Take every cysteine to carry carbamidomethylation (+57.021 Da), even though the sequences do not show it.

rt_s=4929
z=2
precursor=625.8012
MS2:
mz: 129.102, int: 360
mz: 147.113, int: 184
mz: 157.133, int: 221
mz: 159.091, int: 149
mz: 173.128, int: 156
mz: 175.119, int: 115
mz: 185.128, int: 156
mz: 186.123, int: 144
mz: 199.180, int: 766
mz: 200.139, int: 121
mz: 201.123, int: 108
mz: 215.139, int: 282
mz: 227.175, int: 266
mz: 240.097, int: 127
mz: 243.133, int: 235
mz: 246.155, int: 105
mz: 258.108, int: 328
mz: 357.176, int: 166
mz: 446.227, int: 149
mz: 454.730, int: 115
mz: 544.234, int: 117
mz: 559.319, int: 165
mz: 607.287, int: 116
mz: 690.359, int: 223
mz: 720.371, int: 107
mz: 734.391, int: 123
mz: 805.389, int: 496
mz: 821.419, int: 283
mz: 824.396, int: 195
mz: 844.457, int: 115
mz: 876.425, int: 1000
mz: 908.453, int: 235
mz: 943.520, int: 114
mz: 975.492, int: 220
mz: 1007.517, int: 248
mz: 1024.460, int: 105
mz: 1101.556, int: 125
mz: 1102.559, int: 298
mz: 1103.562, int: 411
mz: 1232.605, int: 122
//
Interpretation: SSTVADMLAEAR [probable]
Modifications: none; Elemental formula: C50H87N15O20S; Theoretical neutral mass: 1249.5973 Da; Share of listed intensity explained: 16%; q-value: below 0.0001; Residues whose order the peaks leave open: S1-T3, V4-A5, L8-E10
Interpreted peaks:
  258.108 b3-H2O
  690.359 y6
  975.492 y9
  357.176 b4-H2O
  559.319 y5
  446.227 b5
  175.119 y1
  246.155 y2
Apparently also in the isolation window: LESVTLDM[+15.9949]LGR (2+), giving b2 243.133, y5 607.287, y6 720.371, y7 821.419, y9 1007.517

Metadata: Proteolysis: trypsin. Spectra were recorded on Orbitrap Exploris 480 using HCD fragmentation.